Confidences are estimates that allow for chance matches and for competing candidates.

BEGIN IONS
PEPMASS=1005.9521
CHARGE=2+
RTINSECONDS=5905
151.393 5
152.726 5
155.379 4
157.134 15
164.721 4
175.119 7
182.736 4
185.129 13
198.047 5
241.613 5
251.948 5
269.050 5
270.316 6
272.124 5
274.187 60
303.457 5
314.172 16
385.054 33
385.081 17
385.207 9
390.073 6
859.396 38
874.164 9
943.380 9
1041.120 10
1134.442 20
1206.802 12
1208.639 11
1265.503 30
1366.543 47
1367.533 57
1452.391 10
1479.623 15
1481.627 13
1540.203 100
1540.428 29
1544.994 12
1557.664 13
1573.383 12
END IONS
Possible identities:
1. ALEAFLTMC[Carbamidomethyl]DSYGYDVR [0.99]
Formula: C88H131N21O29S2
Mass error: +1.7 ppm
Intensity explained: 39%
Bonds covered: 10 of 16
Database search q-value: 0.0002
Source protein: Formate acetyltransferase (pflB, A0AAE6IX37)
Position in protein: 221-237
Neutral mass: 2009.890 Da
Peak annotations:
157.134 → a2
175.119 → y1
185.129 → b2
274.187 → y2
314.172 → b3
385.207 → b4
859.396 → y7
1134.442 → y9
1265.503 → y10
1366.543 → y11
1479.623 → y12

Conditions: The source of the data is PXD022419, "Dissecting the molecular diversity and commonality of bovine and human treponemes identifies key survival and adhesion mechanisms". Recorded for this sample: organism: Treponema phagedenis; material: cell pellet. The protease here was trypsin. Run on Q Exactive.